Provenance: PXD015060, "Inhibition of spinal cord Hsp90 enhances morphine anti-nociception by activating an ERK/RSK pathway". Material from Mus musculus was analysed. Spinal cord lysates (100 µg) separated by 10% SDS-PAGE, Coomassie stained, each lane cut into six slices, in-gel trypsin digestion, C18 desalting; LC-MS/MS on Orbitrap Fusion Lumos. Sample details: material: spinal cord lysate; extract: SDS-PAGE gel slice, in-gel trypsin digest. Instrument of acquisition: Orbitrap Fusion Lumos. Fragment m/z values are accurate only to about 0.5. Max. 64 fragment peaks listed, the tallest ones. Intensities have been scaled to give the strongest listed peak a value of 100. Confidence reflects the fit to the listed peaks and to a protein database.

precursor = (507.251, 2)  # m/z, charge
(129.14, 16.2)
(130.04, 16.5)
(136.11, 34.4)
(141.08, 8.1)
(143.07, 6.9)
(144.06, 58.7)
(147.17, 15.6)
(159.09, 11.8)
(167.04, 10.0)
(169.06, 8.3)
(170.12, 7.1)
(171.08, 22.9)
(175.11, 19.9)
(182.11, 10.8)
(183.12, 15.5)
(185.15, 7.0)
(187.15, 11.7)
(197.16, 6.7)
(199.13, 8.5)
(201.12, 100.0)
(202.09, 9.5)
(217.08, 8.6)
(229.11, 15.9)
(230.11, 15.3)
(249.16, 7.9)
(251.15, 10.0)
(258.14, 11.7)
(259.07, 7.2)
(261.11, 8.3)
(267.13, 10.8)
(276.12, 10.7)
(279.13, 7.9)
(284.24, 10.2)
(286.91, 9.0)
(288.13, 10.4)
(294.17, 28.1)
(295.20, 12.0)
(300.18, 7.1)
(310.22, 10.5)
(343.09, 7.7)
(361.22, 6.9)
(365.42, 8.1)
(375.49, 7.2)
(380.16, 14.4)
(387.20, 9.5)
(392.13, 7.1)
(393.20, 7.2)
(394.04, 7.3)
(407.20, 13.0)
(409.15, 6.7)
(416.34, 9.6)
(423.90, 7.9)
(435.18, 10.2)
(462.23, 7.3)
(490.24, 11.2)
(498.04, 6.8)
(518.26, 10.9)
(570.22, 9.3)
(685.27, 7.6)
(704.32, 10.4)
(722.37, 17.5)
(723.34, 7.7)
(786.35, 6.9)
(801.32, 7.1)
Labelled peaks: y1+ 147.17, y2+ 310.22, y4+ 570.22, y5+ 685.27, y6++ 407.20, b2+ 201.12, b6+ 704.32, y1-H2O+ 129.14, y1-NH3+ 130.04, b2-H2O+ 183.12, Imm-Y 136.11
Best hit: EAKDM[Oxidation]LYK, moderate, 75%